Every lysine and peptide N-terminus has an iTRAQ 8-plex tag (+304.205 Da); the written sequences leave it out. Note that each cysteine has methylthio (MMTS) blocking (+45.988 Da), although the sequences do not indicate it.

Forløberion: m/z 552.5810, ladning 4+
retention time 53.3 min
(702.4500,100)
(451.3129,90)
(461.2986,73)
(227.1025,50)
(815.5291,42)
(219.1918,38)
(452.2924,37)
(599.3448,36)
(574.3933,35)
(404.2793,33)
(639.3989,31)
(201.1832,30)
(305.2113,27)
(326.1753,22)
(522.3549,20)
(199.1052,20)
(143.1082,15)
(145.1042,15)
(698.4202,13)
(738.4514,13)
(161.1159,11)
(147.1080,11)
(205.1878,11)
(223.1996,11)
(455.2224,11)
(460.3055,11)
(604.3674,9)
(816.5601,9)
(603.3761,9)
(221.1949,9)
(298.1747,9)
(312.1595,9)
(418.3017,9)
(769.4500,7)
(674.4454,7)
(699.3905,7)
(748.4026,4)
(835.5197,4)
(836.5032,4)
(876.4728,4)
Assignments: int PE 227.1025; whole tag 305.2113; b1+ 404.2793; y1+ 451.3129; b2+ 461.2986; b3+ 574.3933; y3+ 639.3989; a4+ 674.4454; b4+ 702.4500; b5+ 815.5291
Peptide call: VGIQLPEVELSVSTK (99%)
Modifications: only the fixed ones
Elemental formula: C85[13C]14H171N23[15N]2O30
Error: -3.9 ppm
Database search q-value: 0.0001
From protein: Neuroblast differentiation-associated protein AHNAK (AHNAK, Q09666)
Location: 5874-5888
Species: Homo sapiens
Precursor neutral mass: 2206.295 Da

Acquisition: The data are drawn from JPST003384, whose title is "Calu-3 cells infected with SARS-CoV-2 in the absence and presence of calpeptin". The sample was prepared from Homo sapiens. The peptides come from proteins digested with trypsin. The mass spectrometer was TripleTOF 5600.